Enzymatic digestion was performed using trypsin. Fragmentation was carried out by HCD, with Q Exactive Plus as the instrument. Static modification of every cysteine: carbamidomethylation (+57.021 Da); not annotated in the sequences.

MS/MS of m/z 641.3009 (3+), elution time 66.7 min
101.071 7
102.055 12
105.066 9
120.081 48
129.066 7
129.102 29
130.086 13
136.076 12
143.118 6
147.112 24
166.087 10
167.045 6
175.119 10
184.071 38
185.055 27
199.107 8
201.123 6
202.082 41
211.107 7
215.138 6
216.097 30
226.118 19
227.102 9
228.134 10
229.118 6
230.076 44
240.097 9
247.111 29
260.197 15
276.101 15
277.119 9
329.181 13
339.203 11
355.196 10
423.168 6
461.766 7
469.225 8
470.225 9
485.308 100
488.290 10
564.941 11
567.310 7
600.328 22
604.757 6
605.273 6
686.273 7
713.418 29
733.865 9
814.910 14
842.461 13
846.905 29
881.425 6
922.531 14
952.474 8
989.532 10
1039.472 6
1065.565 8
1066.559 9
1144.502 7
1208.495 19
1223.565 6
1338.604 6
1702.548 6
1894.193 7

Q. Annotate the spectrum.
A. {"y1": 147.112, "y2": 260.197, "y4": 485.308, "y5": 600.328, "y6": 713.418, "y7": 842.461, "y8": 989.532, "y12^2+": 733.865, "y14^2+": 846.905, "y14^3+": 564.941, "b2": 230.076, "y1-H2O": 129.102, "y1-NH3": 130.086, "y14-CH4SO^2+": 814.910, "a2": 202.082, "internal PE-CO": 199.107, "internal LD-CO": 201.123, "internal PQ": 226.118, "internal PE": 227.102, "internal LD": 229.118, "internal FE": 277.119, "internal PQL": 339.203, "internal PEK": 355.196, "internal DPEK": 470.225, "Imm-Q": 101.071, "Imm-E": 102.055, "Imm-F": 120.081}

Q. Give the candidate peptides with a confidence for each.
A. NDPEKDSM[+15.9949]FELDPQLK
Match probability: 0.99